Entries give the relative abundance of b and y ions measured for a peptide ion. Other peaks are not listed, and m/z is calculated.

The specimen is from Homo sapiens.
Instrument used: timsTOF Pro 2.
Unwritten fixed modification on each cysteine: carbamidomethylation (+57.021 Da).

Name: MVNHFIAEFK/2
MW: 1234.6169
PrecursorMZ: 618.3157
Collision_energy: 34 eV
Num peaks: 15
294.181 999 y2
345.159 296 b3
423.224 110 y3
482.218 439 b4
494.261 790 y4
607.345 406 y5
629.286 571 b5
742.370 483 b6
754.413 615 y6
813.408 340 b7
891.472 779 y7
942.450 340 b8
1005.515 307 y8
1089.519 417 b9
1104.584 121 y9

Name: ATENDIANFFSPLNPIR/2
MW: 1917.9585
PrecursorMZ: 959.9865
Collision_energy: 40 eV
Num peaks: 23
288.203 82 y2
385.256 999 y3
416.178 344 b4
499.299 565 y4
531.205 982 b5
612.383 180 y5
644.289 221 b6
709.436 827 y6
715.326 369 b7
796.468 852 y7
829.369 344 b8
943.536 770 y8
976.437 590 b9
1090.604 794 y9
1123.505 483 b10
1204.647 540 y10
1210.537 311 b11
1275.684 909 y11
1388.769 197 y12
1420.674 90 b13
1503.795 106 y13
1534.717 221 b14
1617.838 246 y14

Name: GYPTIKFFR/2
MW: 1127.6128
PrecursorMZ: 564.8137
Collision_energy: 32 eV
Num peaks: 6
322.187 480 y2
469.256 298 y3
597.351 623 y4
710.435 700 y5
811.482 999 y6
908.535 532 y7

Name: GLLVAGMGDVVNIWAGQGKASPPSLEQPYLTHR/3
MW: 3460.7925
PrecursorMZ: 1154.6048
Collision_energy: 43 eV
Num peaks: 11
786.426 986 y6
862.460 999 y15²⁺
914.484 156 y7
955.000 272 y17²⁺
1061.559 169 b22²⁺
1126.593 272 b12
1153.602 337 b24²⁺
1156.611 519 y9
1225.632 571 y22²⁺
1274.665 714 b26²⁺
1275.167 272 y23²⁺

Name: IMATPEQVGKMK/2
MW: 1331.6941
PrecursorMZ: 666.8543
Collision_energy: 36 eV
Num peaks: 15
245.132 539 b2
278.153 359 y2
316.169 920 b3
406.248 763 y3
417.217 123 b4
463.270 483 y4
514.269 483 b5
562.338 662 y5
690.397 247 y6
819.439 471 y7
916.492 999 y8
1017.540 314 y9
1088.577 595 y10
1186.596 247 b11
1219.617 393 y11

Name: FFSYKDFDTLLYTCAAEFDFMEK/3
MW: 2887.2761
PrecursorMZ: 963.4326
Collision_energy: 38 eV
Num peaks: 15
295.144 506 b2
624.257 999 y10²⁺
669.291 623 y5
689.340 636 b11²⁺
816.360 311 y6
821.395 324 b13²⁺
936.929 130 b15²⁺
945.402 130 y7
1016.439 675 y8
1036.969 143 b17²⁺
1087.476 143 y9
1151.504 506 b9
1264.589 298 b10
1348.555 130 y11
1377.672 143 b11

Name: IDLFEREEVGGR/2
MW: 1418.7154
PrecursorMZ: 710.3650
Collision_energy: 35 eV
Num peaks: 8
342.202 130 b3
388.230 156 y4
517.273 285 y5
618.313 467 b5
646.315 143 y6
903.457 285 b7
1032.500 999 b8
1131.568 285 b9

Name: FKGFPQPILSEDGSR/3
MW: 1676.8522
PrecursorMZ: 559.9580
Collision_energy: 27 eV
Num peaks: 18
319.172 696 y3
353.190 595 b6²⁺
401.716 112 b7²⁺
434.199 471 y4
480.261 314 b4
487.251 999 y9²⁺
558.316 460 b10²⁺
563.242 629 y5
577.313 270 b5
599.807 225 y11²⁺
650.274 618 y6
673.341 337 y12²⁺
705.372 662 b6
763.358 606 y7
876.442 135 y8
915.509 281 b8
973.495 123 y9
1028.593 123 b9

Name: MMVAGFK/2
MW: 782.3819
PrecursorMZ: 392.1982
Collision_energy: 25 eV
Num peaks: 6
263.088 366 b2
294.181 749 y2
351.203 714 y3
422.240 419 y4
521.308 999 y5
652.349 696 y6

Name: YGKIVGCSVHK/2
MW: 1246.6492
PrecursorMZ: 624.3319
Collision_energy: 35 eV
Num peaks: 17
221.092 233 b2
284.172 420 y2
349.187 141 b3
383.240 59 y3
462.271 999 b4
470.272 105 y4
561.340 579 b5
618.361 132 b6
630.303 96 y5
687.324 410 y6
786.393 424 y7
865.424 365 b8
899.477 182 y8
964.492 260 b9
1027.572 182 y9
1084.593 155 y10
1101.551 46 b10

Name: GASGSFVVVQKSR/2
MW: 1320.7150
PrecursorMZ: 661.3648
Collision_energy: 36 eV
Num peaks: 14
262.151 356 y2
360.151 232 b5
390.246 395 y3
507.220 186 b6
518.305 627 y4
606.288 333 b7
617.373 767 y5
705.357 77 b8
716.441 999 y6
815.510 767 y7
962.578 496 y8
1049.610 170 y9
1106.632 418 y10
1193.664 403 y11

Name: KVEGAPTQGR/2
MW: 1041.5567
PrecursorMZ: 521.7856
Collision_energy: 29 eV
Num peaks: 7
357.213 315 b3
485.272 493 b5
558.299 903 y5
629.337 287 y6
686.358 999 y7
815.401 616 y8
914.469 698 y9

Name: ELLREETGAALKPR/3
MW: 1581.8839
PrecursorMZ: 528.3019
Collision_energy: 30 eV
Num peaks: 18
257.179 636 y4²⁺
272.172 522 y2
328.216 624 y6²⁺
356.727 125 y7²⁺
400.267 715 y3
513.351 954 y4
584.388 590 y5
614.344 170 y11²⁺
641.362 125 b5
655.425 999 y6
670.886 363 y12²⁺
712.446 114 y7
770.404 227 b6
813.494 114 y8
928.473 579 b8
999.511 488 b9
1070.548 420 b10
1071.579 125 y10